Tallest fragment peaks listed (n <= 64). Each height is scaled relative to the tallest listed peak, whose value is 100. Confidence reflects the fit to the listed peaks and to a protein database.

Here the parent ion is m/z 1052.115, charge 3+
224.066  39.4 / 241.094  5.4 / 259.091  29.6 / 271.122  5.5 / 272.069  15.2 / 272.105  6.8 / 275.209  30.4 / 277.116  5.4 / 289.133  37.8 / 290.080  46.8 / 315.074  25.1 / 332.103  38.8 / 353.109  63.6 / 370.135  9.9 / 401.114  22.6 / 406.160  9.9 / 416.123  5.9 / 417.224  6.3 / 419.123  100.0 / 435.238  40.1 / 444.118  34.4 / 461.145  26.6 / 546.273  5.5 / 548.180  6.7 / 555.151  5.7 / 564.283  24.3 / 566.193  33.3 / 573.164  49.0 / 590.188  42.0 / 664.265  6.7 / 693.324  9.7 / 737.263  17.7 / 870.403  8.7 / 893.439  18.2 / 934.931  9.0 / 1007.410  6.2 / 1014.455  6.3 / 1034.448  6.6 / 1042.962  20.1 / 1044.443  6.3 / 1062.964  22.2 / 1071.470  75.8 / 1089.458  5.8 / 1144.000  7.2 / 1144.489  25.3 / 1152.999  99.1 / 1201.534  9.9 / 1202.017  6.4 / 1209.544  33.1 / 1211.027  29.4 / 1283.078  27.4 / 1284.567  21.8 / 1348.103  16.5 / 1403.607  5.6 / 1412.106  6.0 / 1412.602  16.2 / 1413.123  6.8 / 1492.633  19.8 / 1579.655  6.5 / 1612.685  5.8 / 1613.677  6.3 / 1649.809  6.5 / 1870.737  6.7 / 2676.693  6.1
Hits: {"[Carbamyl]-QC[Carbamidomethyl]EEFIYGGC[Carbamidomethyl]EGNQNRFESLEEC[Carbamidomethyl]KK": 0.99}
Mods: carbamylation on the N-terminus, carbamidomethylation on C2, carbamidomethylation on C10 and carbamidomethylation on C23
Molecular formula: C130H196N38O48S3
Cleavages seen: 13 of 24
Taxon: Homo sapiens
Residues whose order the peaks leave open: Q1-C2, C10-E18, S19-L20
Matched peaks:
y2+ 275.21
y3+ 435.24
y4+ 564.28
y5+ 693.32
y7+ 893.44
y16++ 1014.46
y17++ 1042.96
y18++ 1071.47
y19++ 1153.00
y20++ 1209.54
y21++ 1283.08
b2+ 332.10
b3+ 461.15
b4+ 590.19
b5+ 737.26
y4-H2O+ 546.27
y17-NH3++ 1034.45
y18-NH3++ 1062.96
y19-H2O++ 1144.00
y19-NH3++ 1144.49
y23-NH3++ 1403.61
b2-NH3+ 315.07
b3-NH3+ 444.12
b4-NH3+ 573.16
internal EE 259.09
internal C[Carbamidomethyl]E-H2O 272.07
internal EF 277.12
internal C[Carbamidomethyl]K 289.13
internal C[Carbamidomethyl]E 290.08
internal C[Carbamidomethyl]EE-H2O 401.11
internal EEF 406.16
internal C[Carbamidomethyl]EE 419.12
internal C[Carbamidomethyl]EEF 566.19

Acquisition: Sample source (organism): Homo sapiens. Recorded for this sample: material: lung tissue; clinical group: lung squamous cell carcinoma tumor; method: label-free LC-MS/MS, Q Exactive, basic reversed-phase fractionation; fraction: bRPLC fraction 06. Cleaved with trypsin. Peptides were fragmented with HCD.